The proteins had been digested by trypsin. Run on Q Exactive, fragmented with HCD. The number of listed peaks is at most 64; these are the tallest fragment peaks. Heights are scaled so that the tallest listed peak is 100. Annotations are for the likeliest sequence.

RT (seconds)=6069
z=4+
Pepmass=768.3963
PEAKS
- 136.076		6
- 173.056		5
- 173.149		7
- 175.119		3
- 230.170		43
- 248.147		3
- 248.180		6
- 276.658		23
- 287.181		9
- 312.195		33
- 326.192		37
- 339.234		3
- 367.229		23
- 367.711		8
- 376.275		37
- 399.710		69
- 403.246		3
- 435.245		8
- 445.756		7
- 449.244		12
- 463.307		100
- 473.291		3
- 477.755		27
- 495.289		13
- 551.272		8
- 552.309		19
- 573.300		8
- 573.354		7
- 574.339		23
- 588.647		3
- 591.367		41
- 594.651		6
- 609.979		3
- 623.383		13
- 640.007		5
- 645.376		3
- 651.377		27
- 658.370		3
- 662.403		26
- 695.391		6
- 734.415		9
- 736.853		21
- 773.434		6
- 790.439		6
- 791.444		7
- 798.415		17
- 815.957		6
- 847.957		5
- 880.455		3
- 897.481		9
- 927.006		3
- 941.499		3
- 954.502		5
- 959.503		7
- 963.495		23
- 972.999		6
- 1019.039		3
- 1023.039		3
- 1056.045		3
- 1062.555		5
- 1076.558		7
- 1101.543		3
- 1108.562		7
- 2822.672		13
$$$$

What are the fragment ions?
376.28: y1, 463.31: y2, 591.37: y3, 662.40: y4, 791.44: y5, 963.50: y7, 1062.56: y8, 367.23: b1, 495.29: b2, 248.15: b2^2, 552.31: b3, 276.66: b3^2, 651.38: b4, 326.19: b4^2, 798.42: b5, 399.71: b5^2, 897.48: b6, 449.24: b6^2, 954.50: b7, 477.76: b7^2, 1101.54: b8, 551.27: b8^2, 573.35: y3-18, 574.34: y3-17, 287.18: y3-18^2, 645.38: y4-17, 773.43: y5-18, 734.42: b5-64, 880.46: b6-17, 339.23: a1, 623.38: a4, 173.06: GD internal, 473.29: K[TMT6plex]D internal, 658.37: GQK[TMT6plex]D internal, 136.08: imm Y, 230.17: cleaved tag

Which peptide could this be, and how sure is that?
[TMT6plex]-HQGVM[Oxidation]VGM[Oxidation]GQK[TMT6plex]DSYVGDEAQSK[TMT6plex] - high